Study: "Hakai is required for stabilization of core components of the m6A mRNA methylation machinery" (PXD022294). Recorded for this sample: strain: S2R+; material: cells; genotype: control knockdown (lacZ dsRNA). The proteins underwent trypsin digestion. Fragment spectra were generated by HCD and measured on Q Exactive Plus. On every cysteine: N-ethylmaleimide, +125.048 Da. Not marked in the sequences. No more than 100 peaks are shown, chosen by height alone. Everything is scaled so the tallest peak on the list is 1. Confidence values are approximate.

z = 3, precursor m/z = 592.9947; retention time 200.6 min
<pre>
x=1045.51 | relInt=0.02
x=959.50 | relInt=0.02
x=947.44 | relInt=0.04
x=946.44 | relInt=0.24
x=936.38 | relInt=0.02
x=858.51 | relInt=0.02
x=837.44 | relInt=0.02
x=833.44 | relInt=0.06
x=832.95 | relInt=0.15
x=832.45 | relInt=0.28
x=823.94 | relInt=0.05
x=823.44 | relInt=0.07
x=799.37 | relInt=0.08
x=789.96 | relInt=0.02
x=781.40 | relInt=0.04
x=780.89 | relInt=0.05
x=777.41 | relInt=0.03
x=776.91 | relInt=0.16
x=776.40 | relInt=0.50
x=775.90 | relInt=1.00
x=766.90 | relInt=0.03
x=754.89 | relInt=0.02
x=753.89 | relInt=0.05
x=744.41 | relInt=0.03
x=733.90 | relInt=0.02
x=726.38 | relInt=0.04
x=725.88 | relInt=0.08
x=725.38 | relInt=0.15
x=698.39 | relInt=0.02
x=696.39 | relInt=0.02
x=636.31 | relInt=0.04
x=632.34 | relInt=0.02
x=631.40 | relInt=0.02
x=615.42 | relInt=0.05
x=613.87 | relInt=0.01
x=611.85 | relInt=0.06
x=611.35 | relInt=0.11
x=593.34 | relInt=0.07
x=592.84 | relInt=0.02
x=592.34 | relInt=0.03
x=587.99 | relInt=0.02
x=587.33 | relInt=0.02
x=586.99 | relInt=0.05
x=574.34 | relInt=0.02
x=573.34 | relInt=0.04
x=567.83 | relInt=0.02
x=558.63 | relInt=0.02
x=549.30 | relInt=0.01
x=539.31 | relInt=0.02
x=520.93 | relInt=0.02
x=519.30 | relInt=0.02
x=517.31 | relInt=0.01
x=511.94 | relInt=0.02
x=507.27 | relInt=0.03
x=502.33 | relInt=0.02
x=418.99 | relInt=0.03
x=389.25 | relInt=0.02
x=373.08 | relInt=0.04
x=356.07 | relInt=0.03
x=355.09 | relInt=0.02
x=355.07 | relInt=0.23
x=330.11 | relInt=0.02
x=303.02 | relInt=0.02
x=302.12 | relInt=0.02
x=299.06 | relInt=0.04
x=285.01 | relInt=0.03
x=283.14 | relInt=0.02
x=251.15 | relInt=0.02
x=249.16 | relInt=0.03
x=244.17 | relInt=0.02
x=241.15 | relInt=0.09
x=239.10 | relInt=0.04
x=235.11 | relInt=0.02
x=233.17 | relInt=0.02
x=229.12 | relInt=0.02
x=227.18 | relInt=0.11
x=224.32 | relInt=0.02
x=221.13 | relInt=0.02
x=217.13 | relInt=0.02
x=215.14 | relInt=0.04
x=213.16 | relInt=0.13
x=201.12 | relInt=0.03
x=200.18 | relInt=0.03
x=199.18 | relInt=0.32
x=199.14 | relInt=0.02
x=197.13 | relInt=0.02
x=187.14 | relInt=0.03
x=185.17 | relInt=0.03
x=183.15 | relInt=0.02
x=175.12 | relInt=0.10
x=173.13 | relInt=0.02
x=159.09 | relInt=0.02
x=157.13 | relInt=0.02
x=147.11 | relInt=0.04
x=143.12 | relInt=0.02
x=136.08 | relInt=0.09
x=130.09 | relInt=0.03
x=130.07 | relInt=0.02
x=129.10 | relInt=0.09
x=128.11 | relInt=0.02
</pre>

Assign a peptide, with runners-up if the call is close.
LLTCSTFRDLLITR (99%)

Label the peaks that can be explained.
{"175.12": "y1", "187.14": "int(LT-CO)", "197.13": "int(LT-H2O)", "199.18": "a2", "200.18": "a2 isotope", "201.12": "int(DL-CO)", "215.14": "int(LT)", "227.18": "b2", "229.12": "int(DL)", "302.12": "int(TC-CO)", "330.11": "int(TC)", "389.25": "y3", "502.33": "y4", "517.31": "y8++", "567.83": "y9++", "586.99": "precursor-H2O+++", "587.33": "precursor-H2O+++ isotope", "611.35": "y10++", "611.85": "y10++ isotope", "615.42": "y5", "725.38": "y11++", "725.88": "y11++ isotope", "726.38": "y11++ 2nd isotope", "766.90": "y12-H2O++", "775.90": "y12++", "776.40": "y12++ isotope", "776.91": "y12++ 2nd isotope", "777.41": "y12++ 3rd isotope", "823.44": "y13-H2O++", "823.94": "y13-H2O++ isotope", "832.45": "y13++", "832.95": "y13++ isotope", "833.44": "y13++ 2nd isotope"}